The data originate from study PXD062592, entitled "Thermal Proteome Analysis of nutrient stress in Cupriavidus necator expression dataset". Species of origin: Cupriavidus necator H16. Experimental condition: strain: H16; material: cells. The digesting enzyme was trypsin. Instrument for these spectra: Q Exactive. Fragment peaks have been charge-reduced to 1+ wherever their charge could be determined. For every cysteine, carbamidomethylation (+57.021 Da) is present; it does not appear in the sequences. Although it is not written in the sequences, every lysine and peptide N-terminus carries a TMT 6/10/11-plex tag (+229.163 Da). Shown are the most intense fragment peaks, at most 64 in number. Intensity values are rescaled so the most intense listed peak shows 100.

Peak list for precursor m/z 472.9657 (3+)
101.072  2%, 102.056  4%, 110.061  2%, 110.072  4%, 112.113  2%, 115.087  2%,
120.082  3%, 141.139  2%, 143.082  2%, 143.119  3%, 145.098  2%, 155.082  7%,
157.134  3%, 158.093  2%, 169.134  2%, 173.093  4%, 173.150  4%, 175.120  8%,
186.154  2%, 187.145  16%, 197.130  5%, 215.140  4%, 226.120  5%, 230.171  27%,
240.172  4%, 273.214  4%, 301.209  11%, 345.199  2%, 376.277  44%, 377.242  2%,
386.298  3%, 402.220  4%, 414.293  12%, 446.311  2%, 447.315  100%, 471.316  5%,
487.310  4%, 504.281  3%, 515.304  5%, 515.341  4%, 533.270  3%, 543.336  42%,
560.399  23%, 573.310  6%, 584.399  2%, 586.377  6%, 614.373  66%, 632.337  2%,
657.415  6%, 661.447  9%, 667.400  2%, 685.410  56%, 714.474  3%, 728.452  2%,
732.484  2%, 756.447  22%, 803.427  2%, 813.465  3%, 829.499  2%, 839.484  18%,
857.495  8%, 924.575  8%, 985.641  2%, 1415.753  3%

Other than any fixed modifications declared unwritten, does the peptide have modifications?
No modifications to list.

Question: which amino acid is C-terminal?
Lysine (K)

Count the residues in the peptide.
10 residues in total.

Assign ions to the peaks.
376.277: y1, 447.315: y2, 560.399: y3, 661.447: y4, 732.484: y5, 301.209: b1, 414.293: b2, 543.336: b3, 614.373: b4, 685.410: b5, 756.447: b6, 857.495: b7, 714.474: y5-H2O, 667.400: b5-H2O, 839.484: b7-H2O, 273.214: a1, 386.298: a2, 515.341: a3, 586.377: a4, 657.415: a5, 728.452: a6, 829.499: a7, 115.087: AA-CO internal, 143.082: AA internal, 145.098: AT-CO internal, 155.082: AT-H2O internal, 173.093: AT internal, 187.145: TL-CO internal, 197.130: TL-H2O internal, 215.140: TL internal, 102.056: imm. E, 230.171: whole tag

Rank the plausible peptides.
ALEAAATLAK [confident]